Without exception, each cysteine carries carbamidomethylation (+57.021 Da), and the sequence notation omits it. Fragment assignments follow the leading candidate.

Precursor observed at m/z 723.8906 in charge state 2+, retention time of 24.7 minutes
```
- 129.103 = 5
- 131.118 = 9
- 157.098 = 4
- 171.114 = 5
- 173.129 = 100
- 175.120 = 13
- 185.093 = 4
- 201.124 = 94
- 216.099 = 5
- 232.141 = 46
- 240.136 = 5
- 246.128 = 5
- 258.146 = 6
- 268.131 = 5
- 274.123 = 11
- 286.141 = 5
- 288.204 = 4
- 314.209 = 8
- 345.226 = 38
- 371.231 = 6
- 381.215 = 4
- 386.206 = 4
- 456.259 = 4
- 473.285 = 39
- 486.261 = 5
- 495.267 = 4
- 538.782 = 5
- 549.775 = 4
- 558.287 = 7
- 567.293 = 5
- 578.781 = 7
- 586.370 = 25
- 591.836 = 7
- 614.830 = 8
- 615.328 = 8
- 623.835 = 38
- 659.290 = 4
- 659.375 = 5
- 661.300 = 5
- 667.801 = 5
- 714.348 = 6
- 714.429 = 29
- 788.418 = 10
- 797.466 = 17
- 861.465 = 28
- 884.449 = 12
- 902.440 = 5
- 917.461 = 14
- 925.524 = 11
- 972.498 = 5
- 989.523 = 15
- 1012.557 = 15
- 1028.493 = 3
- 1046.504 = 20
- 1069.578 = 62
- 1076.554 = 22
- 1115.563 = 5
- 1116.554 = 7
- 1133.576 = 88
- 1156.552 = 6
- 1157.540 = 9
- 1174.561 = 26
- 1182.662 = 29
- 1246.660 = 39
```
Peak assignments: y1 175.120; y2 232.141; y3 345.226; y4 473.285; y5 586.370; y6 714.429; y7 861.465; y8 989.523; y8²⁺ 495.267; y9 1076.554; y9²⁺ 538.782; y10 1133.576; y10²⁺ 567.293; y11 1246.660; y11²⁺ 623.835; b2 201.124; b3 314.209; b4 371.231; y4-NH3 456.259; y7-CH4SO 797.466; y8-CH4SO 925.524; y8-NH3 972.498; y9-CH4SO 1012.557; y10-CH4SO 1069.578; y10-H2O 1115.563; y10-NH3 1116.554; y10-H2O²⁺ 558.287; y11-CH4SO 1182.662; y11-CH4SO²⁺ 591.836; y11-H2O²⁺ 614.830; a2 173.129; internal IG 171.114; internal SQ 216.099; internal IGS-H2O 240.136; internal IGS 258.146; internal IGSQ 386.206; y11-H2O²⁺ M+1 615.328
Suggested sequence: TVIGSQM[Oxidation]QLQLGR (confidence 99%)
Chemical formula: C60H107N19O20S
Theoretical neutral mass: 1445.7660 Da
Precursor mass error: +0.4 ppm
Backbone bonds with an ion: 11 of 12
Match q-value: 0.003
Protein match: Histone-lysine N-methyltransferase SETD5 (SETD5, Q9C0A6)
Residues: 263-275
Protein's organism: Homo sapiens
Precursor neutral mass: 1445.767 Da
Order not fixed by the main ion series: T1-V2

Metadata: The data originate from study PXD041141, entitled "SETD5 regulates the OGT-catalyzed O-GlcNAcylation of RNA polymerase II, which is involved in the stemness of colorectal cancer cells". Sampled organism(s): Homo sapiens. Sample details: strain: HEK293T; material: cells, anti-FLAG immunoprecipitate (SETD5 gel band); genotype: Flag-SETD5 and OGT overexpression; treatment: Thiamet-G (OGA inhibitor); extract: anti-FLAG immunoprecipitation, in-gel tryptic digest. Proteolysis was carried out with trypsin. Spectra were acquired by HCD fragmentation; the instrument was Orbitrap Fusion Lumos.